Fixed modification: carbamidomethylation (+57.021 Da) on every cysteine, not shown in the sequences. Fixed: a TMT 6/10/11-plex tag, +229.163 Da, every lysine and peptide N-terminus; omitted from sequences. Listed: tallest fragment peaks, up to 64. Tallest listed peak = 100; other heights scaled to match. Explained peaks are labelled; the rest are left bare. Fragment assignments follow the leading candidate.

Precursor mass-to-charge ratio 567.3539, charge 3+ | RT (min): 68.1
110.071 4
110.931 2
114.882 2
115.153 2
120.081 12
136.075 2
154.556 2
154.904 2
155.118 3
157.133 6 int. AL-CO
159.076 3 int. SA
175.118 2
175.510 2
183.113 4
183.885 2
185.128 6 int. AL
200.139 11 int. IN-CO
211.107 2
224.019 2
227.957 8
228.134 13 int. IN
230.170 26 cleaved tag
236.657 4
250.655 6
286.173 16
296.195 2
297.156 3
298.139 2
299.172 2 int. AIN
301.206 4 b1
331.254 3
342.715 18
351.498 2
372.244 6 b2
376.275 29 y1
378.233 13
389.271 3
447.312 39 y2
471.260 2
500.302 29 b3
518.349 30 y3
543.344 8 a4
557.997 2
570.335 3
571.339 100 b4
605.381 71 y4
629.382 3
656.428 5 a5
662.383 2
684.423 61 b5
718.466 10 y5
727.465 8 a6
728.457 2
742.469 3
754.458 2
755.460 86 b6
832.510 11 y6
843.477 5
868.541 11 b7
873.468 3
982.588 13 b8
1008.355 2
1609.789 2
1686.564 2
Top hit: AAQALAINISAAK (prob. 0.99)
Chemical formula: C70[13C]8H136N18[15N]2O21 | Error: +0.0 ppm | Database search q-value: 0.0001 | Source protein: Chaperonin containing TCP1 subunit 6 (CCT6, Q9VXQ5) | Precursor neutral mass: 1699.040 Da | Residues whose order the peaks leave open: none

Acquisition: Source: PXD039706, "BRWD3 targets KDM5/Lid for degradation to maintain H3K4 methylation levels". The sample was sourced from Drosophila melanogaster. The digest was prepared with trypsin. Acquired on Orbitrap Fusion with HCD.